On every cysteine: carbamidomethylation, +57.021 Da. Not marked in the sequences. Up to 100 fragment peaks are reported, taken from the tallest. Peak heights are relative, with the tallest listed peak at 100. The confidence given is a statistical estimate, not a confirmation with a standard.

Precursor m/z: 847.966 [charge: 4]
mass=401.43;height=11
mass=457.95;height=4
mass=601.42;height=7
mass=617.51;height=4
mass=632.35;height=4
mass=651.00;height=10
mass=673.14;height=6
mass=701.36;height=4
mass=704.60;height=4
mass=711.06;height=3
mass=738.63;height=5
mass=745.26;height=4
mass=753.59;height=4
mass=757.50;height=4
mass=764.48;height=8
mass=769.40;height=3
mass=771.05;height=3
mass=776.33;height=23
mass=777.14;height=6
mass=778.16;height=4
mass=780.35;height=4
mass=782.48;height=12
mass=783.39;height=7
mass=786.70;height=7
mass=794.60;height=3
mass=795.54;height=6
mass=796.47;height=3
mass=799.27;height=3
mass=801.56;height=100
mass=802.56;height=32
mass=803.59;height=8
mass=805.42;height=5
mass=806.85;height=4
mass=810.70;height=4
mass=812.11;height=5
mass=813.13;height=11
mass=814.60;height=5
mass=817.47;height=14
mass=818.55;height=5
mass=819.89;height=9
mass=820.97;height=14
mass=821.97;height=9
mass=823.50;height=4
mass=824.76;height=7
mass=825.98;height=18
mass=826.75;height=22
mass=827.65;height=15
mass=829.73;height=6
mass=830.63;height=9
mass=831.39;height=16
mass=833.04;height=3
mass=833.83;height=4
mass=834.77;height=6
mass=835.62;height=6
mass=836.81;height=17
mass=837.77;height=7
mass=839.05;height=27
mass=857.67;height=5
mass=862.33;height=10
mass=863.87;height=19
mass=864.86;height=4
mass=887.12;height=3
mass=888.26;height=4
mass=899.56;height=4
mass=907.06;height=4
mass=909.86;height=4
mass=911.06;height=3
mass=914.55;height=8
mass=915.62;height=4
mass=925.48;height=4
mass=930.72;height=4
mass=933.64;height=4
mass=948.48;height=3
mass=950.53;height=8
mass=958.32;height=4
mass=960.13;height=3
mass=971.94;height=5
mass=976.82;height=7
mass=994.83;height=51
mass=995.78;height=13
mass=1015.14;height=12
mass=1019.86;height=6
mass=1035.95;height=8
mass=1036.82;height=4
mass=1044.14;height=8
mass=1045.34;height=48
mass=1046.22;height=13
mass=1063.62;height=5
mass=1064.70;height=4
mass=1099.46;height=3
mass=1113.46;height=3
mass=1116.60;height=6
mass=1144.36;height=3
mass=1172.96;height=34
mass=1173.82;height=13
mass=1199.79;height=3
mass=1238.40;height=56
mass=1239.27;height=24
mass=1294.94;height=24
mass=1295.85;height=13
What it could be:
* VFSVLREESESVLTLKGLTPTGMLPSGVLSGGK (confidence 99%)
PTMs: none | Chemical formula: C150H254N38O48S | Calculated monoisotopic mass: 3387.8323 Da | Protein: Protein phosphatase 3 catalytic subunit alpha (Ppp3ca, P63328) | Position in protein: 409-441 | Taxon: Mus musculus
Annotated peaks: {"y9++": 401.43, "y14++": 651.00, "y9": 801.56, "y9 M+1": 802.56, "b23+++": 825.98, "b7": 831.39, "y10": 914.55, "y10 M+1": 915.62, "b18++": 994.83, "y11 or b19++": 1045.34, "b22++": 1172.96, "b23++": 1238.40, "b24++": 1294.94}

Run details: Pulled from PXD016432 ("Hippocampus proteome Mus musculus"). Taxon: Mus musculus. enzyme=trypsin. Spectra were acquired by CID fragmentation; the instrument was Orbitrap Fusion ETD. Fragment tolerance: 0.5 m/z.